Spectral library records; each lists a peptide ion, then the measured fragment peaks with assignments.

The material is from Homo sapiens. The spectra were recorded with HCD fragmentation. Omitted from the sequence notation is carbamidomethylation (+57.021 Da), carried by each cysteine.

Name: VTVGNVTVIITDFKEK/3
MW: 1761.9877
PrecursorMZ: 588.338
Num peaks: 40
120.081 12 F immonium
128.108 71
129.103 23 y1-H2O
138.092 12
155.118 11
172.072 17 GN internal
173.129 100 a2
175.120 11
183.113 34 b2-H2O
201.124 60 b2
206.031 21
208.977 12
258.146 13 y2-H2O
271.141 42 VGN internal
274.188 59
282.182 13 b3-H2O
325.188 13
337.151 24
342.215 17
354.178 19
370.210 9 VGNV internal
372.188 12 TVGN internal
404.251 12 y3
408.225 13
436.220 20
453.247 30 b5-H2O
454.235 14 b5-NH3
471.258 18 b5
535.289 10
551.320 43 y4
553.308 10
666.346 17 y5
697.249 25
767.396 51 y6
793.335 14
810.331 10
880.480 51 y7
993.564 70 y8
1092.632 31 y9
1193.681 38 y10
Confidence: firm